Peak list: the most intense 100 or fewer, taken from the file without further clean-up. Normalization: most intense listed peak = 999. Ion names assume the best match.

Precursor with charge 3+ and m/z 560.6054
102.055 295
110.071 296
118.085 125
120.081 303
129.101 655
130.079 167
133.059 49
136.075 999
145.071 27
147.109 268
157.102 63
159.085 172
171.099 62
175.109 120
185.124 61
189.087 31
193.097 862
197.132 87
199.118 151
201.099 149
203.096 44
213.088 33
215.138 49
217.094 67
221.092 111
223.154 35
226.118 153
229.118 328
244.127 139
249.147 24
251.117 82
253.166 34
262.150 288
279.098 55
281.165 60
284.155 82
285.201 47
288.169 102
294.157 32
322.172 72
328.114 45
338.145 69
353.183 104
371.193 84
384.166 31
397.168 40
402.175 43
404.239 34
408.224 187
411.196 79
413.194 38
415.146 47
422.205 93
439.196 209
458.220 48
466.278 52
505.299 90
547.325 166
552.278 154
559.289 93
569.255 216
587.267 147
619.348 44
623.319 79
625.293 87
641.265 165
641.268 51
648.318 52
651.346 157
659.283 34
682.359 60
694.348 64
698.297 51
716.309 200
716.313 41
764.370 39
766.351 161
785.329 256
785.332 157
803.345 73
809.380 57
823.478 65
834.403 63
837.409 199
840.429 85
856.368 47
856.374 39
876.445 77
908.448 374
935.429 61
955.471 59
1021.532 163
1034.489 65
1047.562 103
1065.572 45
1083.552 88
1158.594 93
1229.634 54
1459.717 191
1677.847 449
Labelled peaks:
m/z 408.224: y3 +FNK
m/z 651.346: y6 +GSV
m/z 837.409: y8 +AD
m/z 908.448: y9 +A
m/z 1021.532: y10 +I
m/z 1158.594: y11 +H
m/z 1229.634: y12 +A
m/z 1459.717: y14 +ET
m/z 221.092: b2 +GY
m/z 659.283: b6
m/z 422.205: b8++ +IA
m/z 587.267: b12++
m/z 244.127: y2-NH3
m/z 641.268: b6-H2O
m/z 413.194: b8-H2O++
m/z 193.097: a2
m/z 371.193: internal-IAAD
m/z 439.196: internal-ETAH
m/z 102.055: imm. E
m/z 110.071: imm. H
m/z 120.081: imm. F
m/z 136.075: imm. Y
Sequences that fit:
  GYETAHIAADGSVFNK, 55%
  GYTEAHIAADGSVFNK, 35%
Another sequence also explains some of the peaks.

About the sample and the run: Proteolysis: trypsin.